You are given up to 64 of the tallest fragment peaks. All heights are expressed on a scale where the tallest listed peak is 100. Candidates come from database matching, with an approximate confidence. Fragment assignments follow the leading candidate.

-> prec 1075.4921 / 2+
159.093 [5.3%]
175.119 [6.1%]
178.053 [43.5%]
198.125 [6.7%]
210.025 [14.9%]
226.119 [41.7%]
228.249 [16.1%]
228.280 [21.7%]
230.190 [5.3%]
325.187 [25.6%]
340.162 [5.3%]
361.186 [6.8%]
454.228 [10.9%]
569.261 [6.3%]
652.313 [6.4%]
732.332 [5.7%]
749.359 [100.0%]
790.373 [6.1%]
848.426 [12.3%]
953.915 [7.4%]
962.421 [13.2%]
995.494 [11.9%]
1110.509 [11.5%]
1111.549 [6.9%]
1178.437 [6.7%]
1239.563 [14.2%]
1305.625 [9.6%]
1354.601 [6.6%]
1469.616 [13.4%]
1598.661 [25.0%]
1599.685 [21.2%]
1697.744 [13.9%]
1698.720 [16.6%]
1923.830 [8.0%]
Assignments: 175.119 y1 +R | 361.186 y3 +GE | 652.313 y5 +YQ | 749.359 y6 +P | 848.426 y7 +V | 995.494 y8 +F | 1110.509 y9 +D | 1239.563 y10 +E | 1354.601 y11 +D | 1469.616 y12 +D | 1598.661 y13 +E | 1697.744 y14 +V | 325.187 b3 +INP | 732.332 y6-NH3 | 198.125 int PQ-CO | 226.119 int PQ | 340.162 int NPQ | 454.228 int PQVE | 569.261 int PQVED
Leading candidate: INPQVEDDEDFVPYQGER, probability 99%
Chemical formula: C93H136N24O35
Mass error: +4.5 ppm
Share of listed intensity explained: 62%
Bonds covered: 13 of 17
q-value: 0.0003
Protein match: Serpin B3 (DBV15_00165, A0A4V3SA21)
Observed mass: 2148.970 Da

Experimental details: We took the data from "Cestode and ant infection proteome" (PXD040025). The sample originates from Temnothorax nylanderi. Digest: trypsin. The instrument was Q Exactive HF, and the fragmentation method was HCD.